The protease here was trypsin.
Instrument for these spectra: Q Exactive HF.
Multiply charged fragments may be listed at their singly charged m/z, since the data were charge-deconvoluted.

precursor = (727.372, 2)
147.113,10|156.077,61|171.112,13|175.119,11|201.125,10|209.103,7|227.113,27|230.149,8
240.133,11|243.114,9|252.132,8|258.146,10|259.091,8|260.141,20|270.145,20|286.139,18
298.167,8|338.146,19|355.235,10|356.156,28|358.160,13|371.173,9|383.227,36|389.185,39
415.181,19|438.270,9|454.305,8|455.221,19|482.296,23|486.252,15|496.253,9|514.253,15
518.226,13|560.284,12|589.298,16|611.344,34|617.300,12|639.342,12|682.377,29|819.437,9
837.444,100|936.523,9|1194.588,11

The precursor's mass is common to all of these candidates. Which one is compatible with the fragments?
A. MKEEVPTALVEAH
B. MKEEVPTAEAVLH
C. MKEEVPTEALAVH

A

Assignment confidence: very high
Peak labels: y1 156.077, y2-H2O 209.103, y2 227.113, int KE-CO 230.149, int KE-H2O 240.133, b2-NH3 243.114, int PTA-H2O 252.132, int KE 258.146, int EE 259.091, b2 260.141, int PTA 270.145, y3-H2O 338.146, y3 356.156, int EEV 358.160, b3-H2O 371.173, int PTAL 383.227, b3 389.185, y4 455.221, int PTALV 482.296, int KEEV 486.252, b4 518.226, a5 589.298, b5 617.300, y6 639.342, y8-H2O 819.437, y8 837.444, y9 936.523, y11 1194.588